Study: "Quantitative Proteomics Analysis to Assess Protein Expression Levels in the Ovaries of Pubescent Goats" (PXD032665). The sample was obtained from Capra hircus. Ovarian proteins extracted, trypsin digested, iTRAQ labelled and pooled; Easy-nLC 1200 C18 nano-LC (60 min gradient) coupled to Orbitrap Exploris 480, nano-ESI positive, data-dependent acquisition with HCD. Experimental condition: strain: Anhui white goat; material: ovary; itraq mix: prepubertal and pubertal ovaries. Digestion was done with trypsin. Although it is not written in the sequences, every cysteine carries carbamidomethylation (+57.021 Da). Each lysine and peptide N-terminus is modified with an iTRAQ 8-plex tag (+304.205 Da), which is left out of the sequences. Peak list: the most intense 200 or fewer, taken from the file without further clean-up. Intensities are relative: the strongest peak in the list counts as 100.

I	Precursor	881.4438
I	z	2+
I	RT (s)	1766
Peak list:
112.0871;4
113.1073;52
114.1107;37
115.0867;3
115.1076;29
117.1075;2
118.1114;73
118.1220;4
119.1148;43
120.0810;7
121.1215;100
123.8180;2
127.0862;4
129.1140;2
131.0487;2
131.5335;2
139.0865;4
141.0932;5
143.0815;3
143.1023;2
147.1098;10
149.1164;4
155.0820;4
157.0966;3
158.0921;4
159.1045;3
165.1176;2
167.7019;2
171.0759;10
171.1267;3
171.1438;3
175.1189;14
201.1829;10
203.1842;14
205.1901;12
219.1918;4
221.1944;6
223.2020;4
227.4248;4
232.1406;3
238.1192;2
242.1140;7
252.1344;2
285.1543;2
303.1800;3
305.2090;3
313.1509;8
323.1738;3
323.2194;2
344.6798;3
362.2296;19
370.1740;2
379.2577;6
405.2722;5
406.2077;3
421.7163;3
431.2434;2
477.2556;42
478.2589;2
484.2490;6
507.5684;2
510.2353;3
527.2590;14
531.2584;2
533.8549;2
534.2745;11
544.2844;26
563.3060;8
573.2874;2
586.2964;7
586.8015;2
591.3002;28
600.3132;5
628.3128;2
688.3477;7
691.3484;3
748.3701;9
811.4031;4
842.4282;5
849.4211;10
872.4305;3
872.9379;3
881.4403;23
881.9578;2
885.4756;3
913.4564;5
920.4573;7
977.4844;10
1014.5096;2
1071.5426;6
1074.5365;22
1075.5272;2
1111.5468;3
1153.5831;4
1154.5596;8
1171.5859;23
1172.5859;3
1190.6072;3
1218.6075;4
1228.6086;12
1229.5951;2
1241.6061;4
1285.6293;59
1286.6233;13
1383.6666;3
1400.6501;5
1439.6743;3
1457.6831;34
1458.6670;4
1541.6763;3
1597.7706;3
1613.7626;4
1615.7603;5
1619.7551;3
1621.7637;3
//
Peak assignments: 112.0871 -> immonium R-NH3 | 113.1073 -> reporter ion | 114.1107 -> reporter ion | 115.0867 -> int. AA-CO | 115.1076 -> reporter ion | 117.1075 -> reporter ion | 118.1114 -> reporter ion | 118.1220 -> reporter ion | 119.1148 -> reporter ion | 121.1215 -> reporter ion | 127.0862 -> int. GP-CO | 129.1140 -> immonium R | 143.0815 -> int. AA | 155.0820 -> int. GP | 158.0921 -> y1-NH3 | 171.0759 -> int. P[+15.9949]G | 175.1189 -> y1 | 232.1406 -> y2 | 242.1140 -> int. P[+15.9949]GA | 252.1344 -> int. GPP | 303.1800 -> y3 | 313.1509 -> int. P[+15.9949]GAA | 323.1738 -> int. PPGA | 362.2296 -> b1 | 370.1740 -> int. P[+15.9949]GAAG | 431.2434 -> y5 | 477.2556 -> b2 | 478.2589 -> b2+i | 527.2590 -> y6-NH3 | 531.2584 -> int. PGATGF | 534.2745 -> b3 | 544.2844 -> y6 | 563.3060 -> a4 | 573.2874 -> b4-H2O | 586.2964 -> y13(2+) | 586.8015 -> y13(2+)+i | 591.3002 -> b4 | 688.3477 -> b5 | 691.3484 -> y7 | 748.3701 -> y8 | 842.4282 -> b7 | 849.4211 -> y9 | 872.4305 -> parent-H2O(2+) | 872.9379 -> parent-H2O(2+)+i | 881.4403 -> parent(2+) | 885.4756 -> a8 | 913.4564 -> b8 | 920.4573 -> y10 | 977.4844 -> y11 | 1014.5096 -> b9 | 1071.5426 -> b10 | 1074.5365 -> y12 | 1153.5831 -> y13-H2O | 1154.5596 -> y13-NH3 | 1171.5859 -> y13 | 1172.5859 -> y13+i | 1190.6072 -> a11 | 1218.6075 -> b11 | 1228.6086 -> y14 | 1285.6293 -> y15 | 1286.6233 -> y15+i | 1400.6501 -> y16
Possible peptides:
1. GDGGPPGATGFP[+15.9949]GAAGR 90%
Modifications: oxidation on P12
Chemical formula: C68[13C]7H116N23[15N]O25
Theoretical neutral mass: 1760.8749 Da
Mass error: -1.0 ppm
Bond coverage: 15 of 16
From protein: Collagen type I alpha 2 (F2X909)
Organism: Capra hircus
Neutral mass: 1760.873 Da